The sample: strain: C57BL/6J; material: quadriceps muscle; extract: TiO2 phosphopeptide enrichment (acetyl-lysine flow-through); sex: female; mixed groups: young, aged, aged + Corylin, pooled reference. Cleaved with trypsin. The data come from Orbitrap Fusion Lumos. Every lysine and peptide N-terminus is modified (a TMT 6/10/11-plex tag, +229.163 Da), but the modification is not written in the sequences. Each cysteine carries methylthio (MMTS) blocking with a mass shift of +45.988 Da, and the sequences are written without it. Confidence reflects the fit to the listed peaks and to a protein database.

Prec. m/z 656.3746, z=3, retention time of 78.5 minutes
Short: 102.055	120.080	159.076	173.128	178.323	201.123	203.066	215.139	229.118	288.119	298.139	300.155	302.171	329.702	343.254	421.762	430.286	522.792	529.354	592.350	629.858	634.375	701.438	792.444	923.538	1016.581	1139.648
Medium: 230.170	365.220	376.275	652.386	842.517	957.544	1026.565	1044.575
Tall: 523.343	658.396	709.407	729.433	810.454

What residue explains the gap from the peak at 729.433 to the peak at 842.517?
The spacing of 113.084 matches leucine or isoleucine (L/I), whose residue mass is 113.084.

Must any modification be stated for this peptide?
Yes, the peptide is modified: deamidation on N7.

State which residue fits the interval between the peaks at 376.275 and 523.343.
The difference is 147.068, which corresponds to phenylalanine (F), residue mass 147.068.

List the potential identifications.
LSVEALN[Deamidated]SLTGEFK
Conf.: confident

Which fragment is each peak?
ion	m/z
imm. E	102.06
imm. F	120.08
internal TG	159.08
internal SL-CO	173.13
internal SL	201.12
internal N[Deamidated]S	203.07
internal LT	215.14
internal VE	229.12
intact tag	230.17
internal TGE	288.12
internal VEA	300.16
internal SLT	302.17
b1	343.25
y1	376.28
b2	430.29
y2	523.34
b3	529.35
y3-H2O	634.38
y3	652.39
b4	658.40
a5	701.44
y4	709.41
b5	729.43
y5-H2O	792.44
y5	810.45
b6	842.52
y6	923.54
b7	957.54
a8	1016.58
b8-H2O	1026.57
b8	1044.58
b9-H2O	1139.65

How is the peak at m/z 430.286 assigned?
Ion: b2. m/z: 430.286. Corresponds to the first 2 residues (LS), charge 1+.

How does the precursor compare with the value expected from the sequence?
Calculated m/z: 656.3749; error: -0.4 ppm.

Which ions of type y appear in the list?
y1, y2, y3, y4, y5 and y6.

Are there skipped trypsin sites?
Zero missed sites.